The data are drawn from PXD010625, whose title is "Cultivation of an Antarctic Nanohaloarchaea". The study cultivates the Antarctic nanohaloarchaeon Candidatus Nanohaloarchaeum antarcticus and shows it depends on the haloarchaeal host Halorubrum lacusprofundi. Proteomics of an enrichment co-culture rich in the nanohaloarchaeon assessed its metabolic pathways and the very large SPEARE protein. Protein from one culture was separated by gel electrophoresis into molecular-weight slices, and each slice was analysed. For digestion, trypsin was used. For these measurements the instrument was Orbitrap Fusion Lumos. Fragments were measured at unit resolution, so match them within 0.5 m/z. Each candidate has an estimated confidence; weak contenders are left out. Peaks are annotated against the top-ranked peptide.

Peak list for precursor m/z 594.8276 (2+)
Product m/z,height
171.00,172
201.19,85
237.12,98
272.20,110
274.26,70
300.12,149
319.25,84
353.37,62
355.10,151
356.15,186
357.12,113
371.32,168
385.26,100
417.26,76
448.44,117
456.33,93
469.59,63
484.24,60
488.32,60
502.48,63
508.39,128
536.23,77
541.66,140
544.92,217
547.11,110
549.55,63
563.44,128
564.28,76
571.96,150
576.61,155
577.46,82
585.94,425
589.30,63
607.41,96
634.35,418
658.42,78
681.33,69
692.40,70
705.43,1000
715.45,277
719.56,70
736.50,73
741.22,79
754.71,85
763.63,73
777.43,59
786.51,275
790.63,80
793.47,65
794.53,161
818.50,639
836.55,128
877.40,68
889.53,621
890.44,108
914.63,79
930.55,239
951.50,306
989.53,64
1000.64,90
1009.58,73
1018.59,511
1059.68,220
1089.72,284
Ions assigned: y2-NH3 = 201.19, a3 = 272.20, b3 = 300.12, y3 = 319.25, b4 = 371.32, a5 = 456.33, b5 = 484.24, prec-H2O++ = 585.94, y6 = 634.35, y7 = 705.43, y8 = 818.50, y9 = 889.53, y9 M+1 = 890.44, y10 = 1018.59, y11 = 1089.72
Best match: VAEALASVETAK (prob. 99%)
Modified residues: none | Monoisotopic mass: 1187.6398 Da | Intensity explained: 46% | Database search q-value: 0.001 | Precursor neutral mass: 1187.641 Da | Order taken from the database: S7-E9, T10-K12